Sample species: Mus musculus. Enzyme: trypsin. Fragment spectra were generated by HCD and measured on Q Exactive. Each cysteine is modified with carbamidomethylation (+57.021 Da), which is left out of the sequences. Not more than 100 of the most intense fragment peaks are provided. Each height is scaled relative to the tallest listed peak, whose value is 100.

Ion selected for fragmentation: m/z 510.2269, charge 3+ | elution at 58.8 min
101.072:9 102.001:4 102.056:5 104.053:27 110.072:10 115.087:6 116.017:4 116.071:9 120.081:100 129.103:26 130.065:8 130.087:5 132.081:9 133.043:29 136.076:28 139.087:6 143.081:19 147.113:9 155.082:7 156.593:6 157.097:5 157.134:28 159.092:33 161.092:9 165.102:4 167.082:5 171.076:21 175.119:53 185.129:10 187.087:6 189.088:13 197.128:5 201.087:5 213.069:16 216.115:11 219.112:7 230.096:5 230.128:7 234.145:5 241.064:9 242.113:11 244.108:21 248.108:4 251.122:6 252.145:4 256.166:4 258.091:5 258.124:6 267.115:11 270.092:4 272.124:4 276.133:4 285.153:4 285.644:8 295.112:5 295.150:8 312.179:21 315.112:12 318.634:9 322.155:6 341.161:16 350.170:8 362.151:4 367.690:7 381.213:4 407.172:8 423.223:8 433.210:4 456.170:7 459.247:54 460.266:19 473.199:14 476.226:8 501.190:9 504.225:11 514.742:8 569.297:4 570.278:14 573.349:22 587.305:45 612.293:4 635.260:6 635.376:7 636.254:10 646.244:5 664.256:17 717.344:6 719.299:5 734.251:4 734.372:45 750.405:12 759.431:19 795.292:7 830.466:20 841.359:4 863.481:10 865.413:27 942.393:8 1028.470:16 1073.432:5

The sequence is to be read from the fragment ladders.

At charge 3+, a precursor m/z of 510.2269 gives a neutral mass of 1527.659 Da.

y series from the C-terminal end, starting value H2O + H+ (19.018):
y1 175.119: +156.101 = R
y2 312.179: +137.060 = H
y3 459.247: +147.068 = F
y4 587.305: +128.058 = Q
y5 734.372: +147.067 = F
y6 865.413: +131.041 = M
y7 1028.470: +163.057 = Y
Mass difference, last y ion to MH+: 500.20 = a stretch that the mass alone does not identify

b series | from N-terminus | start H+ (1.007):
b2 258.091: +257.084 = a gap that may be C(+57.02) + P, or E + Q (this step gives no order)
b3 315.112: +57.021 = G
b4 501.190: +186.078 = W
b5 664.256: +163.066 = Y
b6 795.292: +131.036 = M

Putting the steps together: {257.084}GWYMFQFHR. This is not a full sequence.

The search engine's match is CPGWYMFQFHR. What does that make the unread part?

C(cam)P accounts for the 257.084 gap (calc. 257.083).
The whole peptide comes to 1527.654 Da, against 1527.659 measured.

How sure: secure
Fragment assignments:
ion	m/z
imm(Q)	101.072
imm(M)	104.053
imm(H)	110.072
imm(F)	120.081
a1+	133.043
imm(Y)	136.076
int. PG	155.082
y2++	156.593
imm(W)	159.092
y1+	175.119
int. GW-CO	216.115
a2+	230.096
y3++	230.128
int. GW	244.108
b2+	258.091
int. YM-CO	267.115
int. FQ	276.133
y4-NH3++	285.644
int. YM	295.112
y2-NH3+	295.150
y2+	312.179
b3+	315.112
int. PGW	341.161
y5++	367.690
int. GWY	407.172
y6++	433.210
y3+	459.247
a4+	473.199
b4+	501.190
parent-H2O+++	504.225
y7++	514.742
y4-H2O+	569.297
y4-NH3+	570.278
y4+	587.305
int. PGWYM	635.260
b5-H2O+	646.244
b5+	664.256
y5-NH3+	717.344
y5+	734.372
b6+	795.292
y6+	865.413
y7+	1028.470